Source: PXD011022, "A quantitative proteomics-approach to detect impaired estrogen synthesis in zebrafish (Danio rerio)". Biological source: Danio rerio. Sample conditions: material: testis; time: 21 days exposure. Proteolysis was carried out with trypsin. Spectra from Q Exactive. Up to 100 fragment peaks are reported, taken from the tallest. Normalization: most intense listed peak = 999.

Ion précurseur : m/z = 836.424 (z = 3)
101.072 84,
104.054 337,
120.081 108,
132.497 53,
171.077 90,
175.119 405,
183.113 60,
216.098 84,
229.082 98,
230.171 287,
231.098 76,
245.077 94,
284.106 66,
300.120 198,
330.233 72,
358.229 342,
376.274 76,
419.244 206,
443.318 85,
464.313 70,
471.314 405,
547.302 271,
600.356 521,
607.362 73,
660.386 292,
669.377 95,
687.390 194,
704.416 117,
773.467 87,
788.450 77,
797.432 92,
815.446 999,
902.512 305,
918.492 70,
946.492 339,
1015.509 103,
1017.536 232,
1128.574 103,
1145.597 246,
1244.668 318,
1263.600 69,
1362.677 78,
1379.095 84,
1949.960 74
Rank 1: [TMT6plex]-QIESQMSTEVQDELLQMLR (secure, 99%)
Modifications: a TMT 6/10/11-plex tag on the N-terminus; Molecular formula: C102[13C]4H180N27[15N]O37S2; Backbone bonds with an ion: 15 of 18; Protein: Enhancer of mRNA-decapping protein 4 (edc4, Q1LUT1); Position in protein: 923-941; Species: Danio rerio; Measured neutral mass: 2506.250 Da
Ions assigned: b5+ (815.446), b3+ (600.356), b2+ (471.314), y1+ (175.119), b1+ (358.229), b6+ (946.492), M immonium (104.054), y10+ (1244.668), y7+ (902.512), y5+ (660.386), tag ion (230.171), y4+ (547.302), y9+ (1145.597), y8+ (1017.536), y3+ (419.244), b4+ (687.390), b7-H2O+ (1015.509), y9-NH3+ (1128.574), b4-H2O+ (669.377), int DE (245.077), b5-H2O+ (797.432), y6+ (773.467), a2+ (443.318), int SQ (216.098), Q immonium (101.072), b10+ (1362.677), int TE (231.098), a1+ (330.233), a6+ (918.492), b9+ (1263.600)